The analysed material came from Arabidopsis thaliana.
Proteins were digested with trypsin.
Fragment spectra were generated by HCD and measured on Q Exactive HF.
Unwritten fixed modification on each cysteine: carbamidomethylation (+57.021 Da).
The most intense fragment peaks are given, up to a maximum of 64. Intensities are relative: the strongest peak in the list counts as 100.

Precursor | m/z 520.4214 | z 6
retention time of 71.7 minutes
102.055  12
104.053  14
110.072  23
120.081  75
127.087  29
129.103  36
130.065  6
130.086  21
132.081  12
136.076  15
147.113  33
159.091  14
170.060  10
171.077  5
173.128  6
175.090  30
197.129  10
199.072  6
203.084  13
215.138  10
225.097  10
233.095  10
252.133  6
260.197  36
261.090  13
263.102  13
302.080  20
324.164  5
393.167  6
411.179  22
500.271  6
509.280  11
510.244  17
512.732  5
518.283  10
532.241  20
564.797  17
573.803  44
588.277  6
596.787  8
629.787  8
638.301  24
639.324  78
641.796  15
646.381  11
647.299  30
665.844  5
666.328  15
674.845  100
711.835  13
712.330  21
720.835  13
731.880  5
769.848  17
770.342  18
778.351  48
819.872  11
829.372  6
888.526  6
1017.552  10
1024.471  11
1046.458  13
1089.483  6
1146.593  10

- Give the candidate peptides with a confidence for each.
  WSHVTFEHPATFDTLAMEENKKEEIK - high

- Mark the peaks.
  * 102.055 = E immonium
* 104.053 = M immonium
* 110.072 = H immonium
* 120.081 = F immonium
* 129.103 = y(1)-H2O
* 130.086 = y(1)-NH3
* 147.113 = y(1)
* 159.091 = W immonium
* 175.090 = internal AM-CO
* 197.129 = internal TL-H2O
* 203.084 = internal AM
* 215.138 = internal TL
* 225.097 = internal SH
* 233.095 = internal ME-CO
* 260.197 = y(2)
* 261.090 = internal ME
* 263.102 = internal FD
* 324.164 = internal SHV
* 393.167 = b(3)-H2O
* 411.179 = b(3)
* 500.271 = y(4)-H2O
* 509.280 = y(8)^2
* 510.244 = b(4)
* 512.732 = b(8)^2
* 518.283 = y(4)
* 532.241 = internal PATFD
* 564.797 = y(9)-H2O^2
* 573.803 = y(9)^2
* 596.787 = b(10)^2
* 638.301 = b(11)-H2O^2
* 639.324 = y(10)^2
* 646.381 = y(5)
* 647.299 = b(11)^2
* 665.844 = y(11)-H2O^2
* 666.328 = y(17)^3
* 674.845 = y(11)^2
* 711.835 = b(12)-H2O^2
* 712.330 = b(12)-H2O^2 iso1
* 720.835 = b(12)^2
* 778.351 = b(13)^2
* 819.872 = b(14)-H2O^2
* 888.526 = y(7)
* 1017.552 = y(8)
* 1024.471 = b(8)
* 1146.593 = y(9)

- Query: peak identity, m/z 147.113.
  The peak at m/z 147.113 is assigned to y(1), which represents the last residue (K), charge 1+.